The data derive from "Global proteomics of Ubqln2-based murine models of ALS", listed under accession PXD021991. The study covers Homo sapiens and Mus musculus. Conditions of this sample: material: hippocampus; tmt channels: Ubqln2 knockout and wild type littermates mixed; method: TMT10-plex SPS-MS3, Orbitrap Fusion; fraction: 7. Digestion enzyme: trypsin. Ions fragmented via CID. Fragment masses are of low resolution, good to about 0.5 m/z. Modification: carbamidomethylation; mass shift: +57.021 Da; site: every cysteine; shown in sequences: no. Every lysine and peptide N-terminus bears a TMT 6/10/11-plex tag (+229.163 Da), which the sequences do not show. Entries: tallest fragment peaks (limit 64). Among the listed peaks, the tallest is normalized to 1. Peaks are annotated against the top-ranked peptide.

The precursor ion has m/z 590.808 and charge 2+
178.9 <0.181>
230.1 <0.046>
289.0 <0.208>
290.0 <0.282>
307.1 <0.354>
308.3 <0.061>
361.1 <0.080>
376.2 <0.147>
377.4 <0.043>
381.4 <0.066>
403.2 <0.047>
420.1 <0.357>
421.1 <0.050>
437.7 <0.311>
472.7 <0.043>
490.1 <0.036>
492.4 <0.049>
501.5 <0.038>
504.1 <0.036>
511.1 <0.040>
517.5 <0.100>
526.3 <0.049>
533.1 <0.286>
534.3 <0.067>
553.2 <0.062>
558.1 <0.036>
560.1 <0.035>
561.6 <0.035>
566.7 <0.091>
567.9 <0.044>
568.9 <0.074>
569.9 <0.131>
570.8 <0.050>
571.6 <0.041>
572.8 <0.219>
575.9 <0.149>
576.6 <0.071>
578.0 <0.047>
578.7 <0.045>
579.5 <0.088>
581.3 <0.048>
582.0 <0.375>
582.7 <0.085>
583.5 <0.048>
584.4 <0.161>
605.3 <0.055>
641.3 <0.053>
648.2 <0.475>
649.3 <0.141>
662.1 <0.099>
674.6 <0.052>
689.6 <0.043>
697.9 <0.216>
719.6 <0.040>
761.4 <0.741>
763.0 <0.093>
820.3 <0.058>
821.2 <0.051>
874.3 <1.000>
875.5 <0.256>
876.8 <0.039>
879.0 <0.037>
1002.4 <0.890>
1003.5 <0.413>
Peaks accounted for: {"y1": 178.9, "y2-18": 289.0, "y2-17": 290.0, "y2": 307.1, "b1": 361.1, "y3": 420.1, "y3 iso1": 421.1, "y4": 533.1, "y4 iso1": 534.3, "parent-18^2+": 582.0, "parent-17^2+": 582.7, "b4": 648.2, "b4 iso1": 649.3, "b5": 761.4, "y7": 820.3, "b6": 874.3, "b6 iso1": 875.5, "b7": 1002.4, "b7 iso1": 1003.5}
Top hit: MMGVLLQC (99%)
Mods: only the fixed ones
Explained intensity: 65%
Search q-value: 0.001
Measured neutral mass: 1179.601 Da
Termini: one end was not made by the enzyme
Residues the ladder does not order: M2-V4